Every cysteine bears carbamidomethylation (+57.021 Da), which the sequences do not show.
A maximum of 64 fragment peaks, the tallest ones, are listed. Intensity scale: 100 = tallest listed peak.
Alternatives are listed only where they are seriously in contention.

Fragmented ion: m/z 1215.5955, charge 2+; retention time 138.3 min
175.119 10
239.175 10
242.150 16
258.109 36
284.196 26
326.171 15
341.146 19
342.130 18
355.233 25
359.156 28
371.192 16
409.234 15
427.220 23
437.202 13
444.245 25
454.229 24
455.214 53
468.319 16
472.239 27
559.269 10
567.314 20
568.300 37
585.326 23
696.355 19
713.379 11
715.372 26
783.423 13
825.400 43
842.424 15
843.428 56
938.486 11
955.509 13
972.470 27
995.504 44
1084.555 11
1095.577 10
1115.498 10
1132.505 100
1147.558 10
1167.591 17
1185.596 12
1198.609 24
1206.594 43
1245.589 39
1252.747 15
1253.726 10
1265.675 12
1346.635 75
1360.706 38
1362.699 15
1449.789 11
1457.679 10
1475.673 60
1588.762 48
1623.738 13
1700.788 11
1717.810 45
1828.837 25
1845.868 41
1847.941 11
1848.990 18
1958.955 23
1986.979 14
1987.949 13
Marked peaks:
* 444.245 = y4
* 559.269 = y5
* 715.372 = y6
* 843.428 = y8
* 972.470 = y9
* 1132.505 = y10
* 1245.589 = y11
* 1346.635 = y12
* 1475.673 = y13
* 1588.762 = y14
* 1717.810 = y15
* 1845.868 = y16
* 1958.955 = y17
* 258.109 = b2
* 359.156 = b3
* 472.239 = b4
* 585.326 = b5
* 713.379 = b6
* 842.424 = b7
* 955.509 = b8
* 1084.555 = b9
* 1185.596 = b10
* 427.220 = y4-17
* 1457.679 = y13-18
* 1700.788 = y15-17
* 1828.837 = y16-17
* 341.146 = b3-18
* 342.130 = b3-17
* 454.229 = b4-18
* 455.214 = b4-17
* 567.314 = b5-18
* 568.300 = b5-17
* 696.355 = b6-17
* 825.400 = b7-17
* 938.486 = b8-17
* 1167.591 = b10-18
* 1147.558 = b20-17(2+)
* 1206.594 = precursor-18(2+)
* 242.150 = int LQ
* 326.171 = int DPI
* 355.233 = int LLQ
* 371.192 = int LQE
Top candidate: QETLLQELETICEGARDPINT (prob. 99%)
Error: +0.8 ppm
Intensity explained: 77%
Backbone bonds with an ion: 15 of 20
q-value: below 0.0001
Taxon: Nematostella vectensis
Residues whose order the peaks leave open: Q1-E2, G14-A15, P18-T21

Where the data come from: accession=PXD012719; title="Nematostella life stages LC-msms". The sample originates from Nematostella vectensis. The proteins had been digested by trypsin. Acquired on Q Exactive with HCD.